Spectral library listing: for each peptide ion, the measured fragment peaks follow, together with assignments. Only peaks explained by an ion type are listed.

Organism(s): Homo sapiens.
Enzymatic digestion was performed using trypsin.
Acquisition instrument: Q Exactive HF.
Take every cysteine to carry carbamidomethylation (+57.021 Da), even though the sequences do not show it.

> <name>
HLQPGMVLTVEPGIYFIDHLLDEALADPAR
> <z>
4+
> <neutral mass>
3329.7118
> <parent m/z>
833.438
| Product m/z | I | annotation |
| ----- | ----- | ----- |
| 251.151 | 15 | b2+ |
| 268.166 | 9 | PGI internal |
| 325.199 | 3 | y3-H2O+ |
| 326.184 | 6 | y3-NH3+ |
| 330.166 | 3 | TVE internal |
| 342.202 | 3 | LLD internal |
| 343.209 | 100 | y3+ |
| 361.199 | 21 | b3-H2O+ |
| 366.178 | 4 | IDH internal |
| 379.210 | 19 | b3+ |
| 382.201 | 4 | b7++ |
| 431.230 | 6 | PGIY internal |
| 438.742 | 4 | b8++ |
| 458.237 | 8 | y4+ |
| 480.261 | 14 | b9-H2O++ |
| 489.266 | 7 | b9++ |
| 498.276 | 3 | PGMVL internal |
| 529.274 | 12 | y5+ |
| 529.795 | 3 | b10-H2O++ |
| 533.284 | 14 | b5+ |
| 578.299 | 8 | PGIYF internal |
| 642.359 | 8 | y6+ |
| 664.325 | 35 | b6+ |
| 713.395 | 8 | y7+ |
| 735.398 | 3 | a7+ |
| 763.393 | 41 | b7+ |
| 842.438 | 14 | y8+ |
| 876.476 | 12 | b8+ |
| 929.971 | 9 | y16++ |
| 957.466 | 15 | y9+ |
| 959.515 | 25 | b9-H2O+ |
| 977.526 | 9 | b9+ |
| 1015.019 | 4 | y18++ |
| 1015.526 | 5 | y18++ M+1 |
| 1063.551 | 23 | y19++ |
| 1064.053 | 34 | y19++ M+1 |
| 1070.550 | 22 | y10+ |
| 1119.063 | 4 | y20-H2O++ |
| 1183.634 | 15 | y11+ |
| 1205.632 | 8 | b11+ |
| 1320.693 | 19 | y12+ |
| 1435.719 | 14 | y13+ |
| 1548.807 | 10 | y14+ |
| 1695.872 | 8 | y15+ |
| 1858.935 | 4 | y16+ |
END
Estimated confidence: very strong

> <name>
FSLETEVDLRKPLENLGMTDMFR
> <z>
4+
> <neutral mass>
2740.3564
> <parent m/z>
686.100
| Product m/z | I | annotation |
| ----- | ----- | ----- |
| 201.124 | 15 | SL internal |
| 203.103 | 14 | ET-CO internal |
| 207.113 | 50 | a2+ |
| 213.087 | 9 | ET-H2O internal |
| 217.098 | 7 | b2-H2O+ |
| 231.098 | 12 | ET internal |
| 235.109 | 12 | b2+ |
| 243.135 | 17 | LE internal |
| 305.162 | 8 | y2-NH3+ |
| 322.188 | 9 | y2+ |
| 330.183 | 8 | b3-H2O+ |
| 453.228 | 53 | y3+ |
| 568.255 | 18 | y4+ |
| 669.303 | 33 | y5+ |
| 755.718 | 6 | y19+++ |
| 800.343 | 22 | y6+ |
| 854.435 | 5 | y14++ |
| 854.938 | 6 | y14++ M+1 |
| 857.365 | 100 | y7+ |
| 902.470 | 9 | y15-NH3++ |
| 910.980 | 55 | y15++ |
| 968.494 | 17 | y16++ |
| 970.449 | 19 | y8+ |
| 1018.030 | 20 | y17++ |
| 1073.536 | 6 | y18-H2O++ |
| 1082.549 | 15 | y18++ |
| 1084.490 | 18 | y9+ |
| 1133.073 | 31 | y19++ |
| 1188.586 | 8 | y20-H2O++ |
| 1197.603 | 12 | y20++ |
| 1213.533 | 9 | y10+ |
| 1423.669 | 13 | y12+ |
END
Estimated confidence: very strong

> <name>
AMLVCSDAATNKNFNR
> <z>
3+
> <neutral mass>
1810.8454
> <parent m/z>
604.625
| Product m/z | I | annotation |
| ----- | ----- | ----- |
| 133.043 | 26 | imm. C(cam) |
| 158.093 | 27 | y1-NH3+ |
| 175.091 | 82 | a2+ |
| 175.119 | 100 | y1+ |
| 203.085 | 18 | b2+ |
| 518.277 | 26 | y9++ |
| 550.270 | 26 | y4+ |
| 699.313 | 29 | y12++ |
| 792.408 | 21 | y6+ |
| 893.459 | 34 | y7+ |
| 964.500 | 35 | y8+ |
| 1035.530 | 30 | y9+ |
| 1237.579 | 23 | y11+ |
END
Estimated confidence: very strong